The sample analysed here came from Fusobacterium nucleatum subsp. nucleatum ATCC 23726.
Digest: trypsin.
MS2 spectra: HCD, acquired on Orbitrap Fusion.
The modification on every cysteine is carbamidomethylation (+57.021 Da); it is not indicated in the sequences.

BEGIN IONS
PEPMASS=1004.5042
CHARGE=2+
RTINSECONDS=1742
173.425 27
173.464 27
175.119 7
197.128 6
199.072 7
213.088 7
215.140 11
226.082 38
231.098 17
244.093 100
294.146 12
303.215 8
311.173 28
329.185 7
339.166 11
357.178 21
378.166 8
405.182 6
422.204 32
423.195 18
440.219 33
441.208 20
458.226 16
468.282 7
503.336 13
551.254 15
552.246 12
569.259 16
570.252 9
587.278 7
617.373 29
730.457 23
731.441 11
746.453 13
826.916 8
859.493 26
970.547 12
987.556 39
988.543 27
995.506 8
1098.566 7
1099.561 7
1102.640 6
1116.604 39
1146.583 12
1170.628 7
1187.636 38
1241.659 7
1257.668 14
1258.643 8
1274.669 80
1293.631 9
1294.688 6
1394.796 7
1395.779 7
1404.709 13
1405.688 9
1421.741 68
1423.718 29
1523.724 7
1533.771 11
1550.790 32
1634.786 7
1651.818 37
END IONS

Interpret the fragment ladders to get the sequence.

Converting the precursor at m/z 1004.5042 (2+) to neutral mass gives 2006.994 Da.

y ladder, read from the C-terminal end, beginning with water plus a proton (19.018):
y2 303.215: +284.197 = maybe K + R; order not shown
y4 503.336: +200.121 = maybe L/I + S, or T + V; order not shown
y5 617.373: +114.037 = N
y6 730.457: +113.084 = L/I
y7 859.493: +129.036 = E
y8 987.556: +128.063 = Q
y9 1116.604: +129.048 = E
y10 1187.636: +71.032 = A
y11 1274.669: +87.033 = S
y12 1421.741: +147.072 = F
y13 1550.790: +129.049 = E
y14 1651.818: +101.028 = T
MH+ minus the last y ion: 356.18 = a gap, not read here

The b series is read from the N-terminus and starts from a proton (1.007):
b2 244.093: +243.086 = maybe D + Q, or E + N, or G + W; order not shown
b3 357.178: +113.085 = L/I
b4 458.226: +101.048 = T

Putting the steps together: [243.086 Da]LTEFSAEQELN[200.121 Da][284.197 Da]. This is not a full sequence. Any L could be I.

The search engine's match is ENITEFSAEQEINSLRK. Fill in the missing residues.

EN accounts for the 243.086 gap (calc. 243.086).
SL accounts for the 200.121 gap (calc. 200.116).
RK accounts for the 284.197 gap (calc. 284.196).
Peptide mass: 2006.991 Da (calculated).

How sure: 0.99
Fragment annotation: int. IT-H2O = 197.128, int. TE-H2O = 213.088, int. IT = 215.140, b2-H2O = 226.082, int. TE = 231.098, b2 = 244.093, y2 = 303.215, a3 = 329.185, b3-H2O = 339.166, b3 = 357.178, int. TEF = 378.166, b4-H2O = 440.219, b4 = 458.226, y4 = 503.336, b5-H2O = 569.259, y5 = 617.373, y6 = 730.457, y7 = 859.493, y8-NH3 = 970.547, y8 = 987.556, parent-H2O 2+ = 995.506, y9 = 1116.604, y10-NH3 = 1170.628, y10 = 1187.636, y11 = 1274.669, y12-NH3 = 1404.709, y12 = 1421.741, y13-NH3 = 1533.771, y13 = 1550.790, y14-NH3 = 1634.786, y14 = 1651.818